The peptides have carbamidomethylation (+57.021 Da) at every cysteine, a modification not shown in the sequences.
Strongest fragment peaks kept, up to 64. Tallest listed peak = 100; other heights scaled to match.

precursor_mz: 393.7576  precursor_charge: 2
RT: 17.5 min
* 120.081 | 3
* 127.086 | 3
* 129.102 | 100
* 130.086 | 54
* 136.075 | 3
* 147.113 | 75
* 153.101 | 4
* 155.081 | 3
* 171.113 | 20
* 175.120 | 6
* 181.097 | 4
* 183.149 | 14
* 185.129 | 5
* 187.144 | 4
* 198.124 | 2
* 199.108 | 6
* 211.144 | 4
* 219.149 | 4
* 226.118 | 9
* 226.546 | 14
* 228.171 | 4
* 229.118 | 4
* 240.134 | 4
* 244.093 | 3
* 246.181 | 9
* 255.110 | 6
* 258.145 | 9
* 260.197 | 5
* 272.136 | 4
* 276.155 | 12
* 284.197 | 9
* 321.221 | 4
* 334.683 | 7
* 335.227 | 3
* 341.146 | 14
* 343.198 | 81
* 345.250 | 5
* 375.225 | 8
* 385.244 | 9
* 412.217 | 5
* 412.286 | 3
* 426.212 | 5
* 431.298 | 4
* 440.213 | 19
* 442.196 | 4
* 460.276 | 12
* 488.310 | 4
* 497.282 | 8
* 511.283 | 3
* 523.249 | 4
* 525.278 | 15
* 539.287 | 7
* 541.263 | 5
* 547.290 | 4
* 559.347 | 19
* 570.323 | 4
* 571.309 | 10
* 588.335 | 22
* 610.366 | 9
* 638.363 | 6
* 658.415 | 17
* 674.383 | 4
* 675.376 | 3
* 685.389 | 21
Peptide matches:
- KVALVEK (confidence 80%)
- KVVDVVK (confidence 15%)
Another sequence also explains some of the peaks.
Precursor neutral mass: 785.501 Da
Peak labels (first sequence):
  129.102 y1-H2O
  130.086 y1-NH3
  147.113 y1
  211.144 b2-NH3
  228.171 b2
  258.145 y2-H2O
  276.155 y2
  284.197 internal VAL
  375.225 y3
  385.244 prec-NH3++
  488.310 y4
  559.347 y5
  658.415 y6

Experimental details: Organism(s): Fervidobacterium pennivorans DSM 9078. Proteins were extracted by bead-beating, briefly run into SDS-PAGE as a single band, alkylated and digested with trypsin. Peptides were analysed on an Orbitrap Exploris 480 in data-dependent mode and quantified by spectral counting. Conditions of this sample: strain: DSM 9078; genome: CP003260. Enzyme used for proteolysis: trypsin. Spectrometer: Orbitrap Exploris 480.